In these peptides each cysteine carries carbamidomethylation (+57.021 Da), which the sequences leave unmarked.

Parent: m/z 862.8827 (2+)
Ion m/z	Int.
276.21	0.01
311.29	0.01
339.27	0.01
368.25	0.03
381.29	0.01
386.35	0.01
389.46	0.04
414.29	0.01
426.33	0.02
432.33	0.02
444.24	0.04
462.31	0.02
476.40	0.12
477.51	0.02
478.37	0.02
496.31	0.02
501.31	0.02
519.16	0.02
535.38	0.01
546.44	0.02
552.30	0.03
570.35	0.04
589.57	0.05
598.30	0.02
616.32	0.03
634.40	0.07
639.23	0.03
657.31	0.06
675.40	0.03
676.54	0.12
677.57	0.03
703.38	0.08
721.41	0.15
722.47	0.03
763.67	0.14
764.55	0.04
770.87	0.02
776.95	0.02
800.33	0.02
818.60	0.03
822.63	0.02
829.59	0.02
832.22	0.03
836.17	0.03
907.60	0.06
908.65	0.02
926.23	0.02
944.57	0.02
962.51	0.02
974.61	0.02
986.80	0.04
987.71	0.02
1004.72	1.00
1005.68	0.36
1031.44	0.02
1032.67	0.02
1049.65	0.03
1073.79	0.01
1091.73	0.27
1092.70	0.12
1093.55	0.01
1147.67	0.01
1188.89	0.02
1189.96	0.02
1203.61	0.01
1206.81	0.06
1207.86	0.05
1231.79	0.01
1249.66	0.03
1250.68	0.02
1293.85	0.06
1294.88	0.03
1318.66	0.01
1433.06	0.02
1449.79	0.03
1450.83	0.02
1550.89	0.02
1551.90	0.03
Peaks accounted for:
m/z 389.46: y3
m/z 414.29: b5-H2O
m/z 432.33: b5
m/z 476.40: y4
m/z 477.51: y4 13C
m/z 501.31: b6-H2O
m/z 546.44: y11++
m/z 589.57: y5
m/z 616.32: b7-H2O
m/z 634.40: b7
m/z 676.54: y6
m/z 677.57: y6 13C
m/z 703.38: b8-H2O
m/z 721.41: b8
m/z 722.47: b8 13C
m/z 763.67: y7
m/z 764.55: y7 13C
m/z 818.60: b9
m/z 907.60: y9
m/z 908.65: y9 13C
m/z 944.57: b11-H2O
m/z 962.51: b11
m/z 986.80: y10-H2O
m/z 1004.72: y10
m/z 1005.68: y10 13C
m/z 1049.65: b12
m/z 1091.73: y11
m/z 1092.70: y11 13C
m/z 1206.81: y12
m/z 1207.86: y12 13C
m/z 1249.66: b14
m/z 1250.68: b14 13C
m/z 1293.85: y13
m/z 1294.88: y13 13C
m/z 1318.66: b15-H2O
m/z 1449.79: b16
m/z 1450.83: b16 13C
Match: [+27.9949]-GSSGDSDSPGSSSLSLTR
Conf.: low, 60%
Next best: GS[+27.9949]SGDSDSPGSSSLSLTR - very low, 25%; something else - very low, 15%
The peaks do not settle the modification site.
Observed mass: 1723.751 Da

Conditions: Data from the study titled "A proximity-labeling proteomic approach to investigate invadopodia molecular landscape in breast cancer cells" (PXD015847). Material from Homo sapiens was analysed. Experimental condition: strain: MDA-MB-231; material: cells; extract: avidin pulldown of biotinylated proteins. The digesting enzyme was trypsin. MS instrument: LTQ Orbitrap Velos. Expect fragment mass errors of up to 0.5 m/z.